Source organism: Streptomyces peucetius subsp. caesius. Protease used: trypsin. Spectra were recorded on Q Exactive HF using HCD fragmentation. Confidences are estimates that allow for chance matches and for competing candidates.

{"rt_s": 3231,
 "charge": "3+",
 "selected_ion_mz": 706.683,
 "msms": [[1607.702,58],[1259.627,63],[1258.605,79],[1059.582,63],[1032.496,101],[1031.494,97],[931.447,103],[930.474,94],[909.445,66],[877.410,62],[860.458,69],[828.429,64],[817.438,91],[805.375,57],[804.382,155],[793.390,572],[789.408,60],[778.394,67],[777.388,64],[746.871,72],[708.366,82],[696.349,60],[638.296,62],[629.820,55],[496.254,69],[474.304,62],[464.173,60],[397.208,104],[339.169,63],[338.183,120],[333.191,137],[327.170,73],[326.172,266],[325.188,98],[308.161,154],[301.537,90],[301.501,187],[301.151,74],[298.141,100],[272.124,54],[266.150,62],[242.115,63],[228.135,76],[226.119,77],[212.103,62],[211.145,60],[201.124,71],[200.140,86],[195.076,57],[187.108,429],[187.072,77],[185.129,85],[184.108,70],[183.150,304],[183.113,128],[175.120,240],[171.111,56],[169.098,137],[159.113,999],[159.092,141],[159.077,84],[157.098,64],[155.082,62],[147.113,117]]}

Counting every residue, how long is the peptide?
18 residues long.

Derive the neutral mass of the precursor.
Taking the proton mass 1.00728 off the m/z and then multiplying by 3 gives 2117.027 Da.

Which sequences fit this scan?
{"SVNPIDAYNLTHPAEYWK": "99%"}

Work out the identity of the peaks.
147.113 [y1], 333.191 [y2], 496.254 [y3], 696.349 [y5], 793.390 [y6], 1031.494 [y8], 1258.605 [y10], 629.820 [y10^2], 746.871 [y12^2], 804.382 [y13^2], 909.445 [y15^2], 187.108 [b2], 301.151 [b3], 169.098 [b2-18], 159.113 [a2], 159.077 [internal DA-28], 183.150 [internal PI-28], 184.108 [internal NP-28], 187.072 [internal DA], 200.140 [internal NL-28], 211.145 [internal PI], 212.103 [internal NP], 228.135 [internal NL], 298.141 [internal PAE], 325.188 [internal NPI], 326.172 [internal PID], 397.208 [internal PIDA], 159.092 [immonium W], 1032.496 [y8 M+1]